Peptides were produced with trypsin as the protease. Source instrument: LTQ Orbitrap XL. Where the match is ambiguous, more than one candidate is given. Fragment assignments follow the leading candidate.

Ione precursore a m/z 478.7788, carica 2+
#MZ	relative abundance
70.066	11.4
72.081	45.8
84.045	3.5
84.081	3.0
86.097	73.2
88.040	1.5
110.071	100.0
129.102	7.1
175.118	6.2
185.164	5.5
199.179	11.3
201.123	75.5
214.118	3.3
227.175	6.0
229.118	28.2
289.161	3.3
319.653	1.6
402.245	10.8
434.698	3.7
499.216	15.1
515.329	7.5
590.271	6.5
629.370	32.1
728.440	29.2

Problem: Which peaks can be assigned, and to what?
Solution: 175.118 y_1 | 289.161 y_2 | 402.245 y_3 | 515.329 y_4 | 629.370 y_5 | 728.440 y_6 | 229.118 b_2 | 88.040 a_1 | 201.123 a_2 | 199.179 internal LI-CO | 214.118 internal VN | 227.175 internal LI | 72.081 imm(V) | 86.097 imm(L/I)

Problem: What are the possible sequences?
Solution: DIVNLINR
Match confidence: high, 99%

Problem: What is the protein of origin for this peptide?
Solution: Acetylglutamate kinase (argB, P59300), residues 111 to 118.

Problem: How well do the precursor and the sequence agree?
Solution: The mass error is -2.1 ppm, as the calculated m/z is 478.7798.

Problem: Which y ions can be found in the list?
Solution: y1, y2, y3, y4, y5 and y6.

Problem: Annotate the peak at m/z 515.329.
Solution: The peak at m/z 515.329 comes from y_4, that is, the last 4 residues (LINR), charge 1+.